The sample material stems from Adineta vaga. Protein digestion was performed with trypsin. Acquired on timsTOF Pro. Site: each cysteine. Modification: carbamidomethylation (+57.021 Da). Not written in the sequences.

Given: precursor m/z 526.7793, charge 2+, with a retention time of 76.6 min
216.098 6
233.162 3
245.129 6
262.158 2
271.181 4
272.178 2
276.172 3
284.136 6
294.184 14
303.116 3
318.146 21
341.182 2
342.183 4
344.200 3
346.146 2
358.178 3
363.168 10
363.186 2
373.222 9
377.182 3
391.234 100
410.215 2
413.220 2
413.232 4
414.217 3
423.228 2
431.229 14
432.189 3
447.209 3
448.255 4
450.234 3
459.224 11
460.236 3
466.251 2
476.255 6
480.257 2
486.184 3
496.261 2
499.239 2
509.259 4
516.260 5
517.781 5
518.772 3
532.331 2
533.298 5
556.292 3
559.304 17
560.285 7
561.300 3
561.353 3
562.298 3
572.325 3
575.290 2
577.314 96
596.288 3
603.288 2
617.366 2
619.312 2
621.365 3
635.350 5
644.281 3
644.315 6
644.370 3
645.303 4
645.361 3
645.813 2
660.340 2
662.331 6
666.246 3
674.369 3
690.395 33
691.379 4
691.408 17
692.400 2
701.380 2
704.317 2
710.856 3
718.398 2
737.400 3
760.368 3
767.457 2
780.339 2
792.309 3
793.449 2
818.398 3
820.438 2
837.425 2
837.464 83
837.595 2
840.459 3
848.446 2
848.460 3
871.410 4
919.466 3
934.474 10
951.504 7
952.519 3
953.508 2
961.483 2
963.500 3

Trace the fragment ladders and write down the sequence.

From precursor m/z 526.7793 and charge 2+, the neutral mass comes to 1051.544 Da.

The y ions, taken from the C-terminus, build up from water plus a proton (19.018):
y2 294.184: +275.166 = possibly F + K
y3 391.234: +97.050 = P
y4 577.314: +186.080 = W
y5 690.395: +113.081 = L/I
y6 837.464: +147.069 = F
y7 951.504: +114.040 = N
Delta mass, final y ion to intact peptide (MH+): 101.05 = T

b series, read from the N-terminus, beginning at a proton (1.007):
b2 216.098: +215.091 = possibly N + T, or Q + S
b3 363.168: +147.070 = F
b4 476.255: +113.087 = L/I
b5 662.331: +186.076 = W
How far from the last b ion to MH+ minus water? 372.21 = a gap that this step does not resolve

That gives TNFLWP[275.166]; these steps do not settle the rest. L stands for leucine or isoleucine, which have the same mass.

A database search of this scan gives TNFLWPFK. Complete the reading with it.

FK accounts for the 275.166 gap (calc. 275.163).
The peptide's calculated mass is 1051.549 Da.

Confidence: 99%
Assigned peaks: 294.18 y2, 391.23 y3, 577.31 y4, 690.40 y5, 837.46 y6, 951.50 y7, 216.10 b2, 363.17 b3, 476.26 b4, 662.33 b5, 276.17 y2-H2O, 373.22 y3-H2O, 559.30 y4-H2O, 560.29 y4-NH3, 820.44 y6-NH3, 934.47 y7-NH3, 346.15 b3-NH3, 459.22 b4-NH3, 644.32 b5-H2O, 645.30 b5-NH3, 448.26 a4, 517.78 prec-H2O++, 245.13 int PF